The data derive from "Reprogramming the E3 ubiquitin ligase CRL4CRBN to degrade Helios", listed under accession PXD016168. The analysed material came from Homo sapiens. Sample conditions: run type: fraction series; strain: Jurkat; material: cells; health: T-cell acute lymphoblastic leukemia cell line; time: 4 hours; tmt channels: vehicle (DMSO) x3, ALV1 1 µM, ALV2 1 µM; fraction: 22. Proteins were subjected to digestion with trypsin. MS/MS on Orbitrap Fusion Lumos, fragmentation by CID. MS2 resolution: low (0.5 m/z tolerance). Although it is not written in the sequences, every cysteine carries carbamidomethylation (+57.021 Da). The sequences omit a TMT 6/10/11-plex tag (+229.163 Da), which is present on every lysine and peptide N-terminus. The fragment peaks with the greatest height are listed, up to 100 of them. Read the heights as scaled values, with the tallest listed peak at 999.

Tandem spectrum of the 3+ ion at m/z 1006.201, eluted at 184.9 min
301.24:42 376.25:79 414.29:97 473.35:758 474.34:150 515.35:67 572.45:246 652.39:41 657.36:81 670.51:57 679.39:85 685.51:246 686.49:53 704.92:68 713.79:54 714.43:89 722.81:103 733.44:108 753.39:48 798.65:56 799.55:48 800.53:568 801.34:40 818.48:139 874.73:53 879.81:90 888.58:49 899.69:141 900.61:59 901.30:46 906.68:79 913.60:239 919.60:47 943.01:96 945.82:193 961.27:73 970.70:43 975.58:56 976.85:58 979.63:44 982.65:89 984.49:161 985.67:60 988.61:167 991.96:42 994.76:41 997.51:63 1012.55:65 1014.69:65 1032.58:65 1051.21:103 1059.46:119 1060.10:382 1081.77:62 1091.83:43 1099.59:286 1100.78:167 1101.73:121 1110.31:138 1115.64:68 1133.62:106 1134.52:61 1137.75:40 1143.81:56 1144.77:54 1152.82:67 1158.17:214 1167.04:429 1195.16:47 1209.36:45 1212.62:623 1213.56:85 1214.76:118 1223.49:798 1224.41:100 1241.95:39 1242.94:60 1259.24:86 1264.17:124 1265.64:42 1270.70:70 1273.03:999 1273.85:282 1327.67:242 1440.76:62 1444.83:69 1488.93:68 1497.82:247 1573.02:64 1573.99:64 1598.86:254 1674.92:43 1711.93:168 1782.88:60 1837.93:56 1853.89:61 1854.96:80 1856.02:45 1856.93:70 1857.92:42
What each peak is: 376.25 y1; 473.35 y2; 474.34 y2 13C; 572.45 y3; 679.39 b10^2; 685.51 y4; 686.49 y4 13C; 722.81 b11^2; 798.65 y5; 800.53 b5-18; 818.48 b5; 888.58 b14^2; 899.69 y6; 900.61 y6 13C; 919.60 b6; 943.01 y15^2; 945.82 b15^2; 1014.69 y7; 1032.58 b7; 1059.46 b17^2; 1110.31 b18^2; 1115.64 b8-18; 1133.62 b8; 1134.52 b8 13C; 1167.04 b19^2; 1212.62 y20-18^2; 1223.49 b20^2; 1241.95 y9; 1270.70 b9; 1273.03 b21^2; 1444.83 b11; 1573.02 y12; 1573.99 y12 13C
Proposed peptide: EESQDTLTHSSPSFNLDTLLVPK, probability 99%
Mods: only the fixed ones; Calculated monoisotopic mass: 3015.5806 Da; Backbone bonds with an ion: 16 of 22; From protein: C-myc promoter-binding protein (DENND4A, Q7Z401); Position in protein: 1293-1315; Species: Homo sapiens; Precursor neutral mass: 3015.581 Da; Stretches of unproven order: E1-D5, P12-F14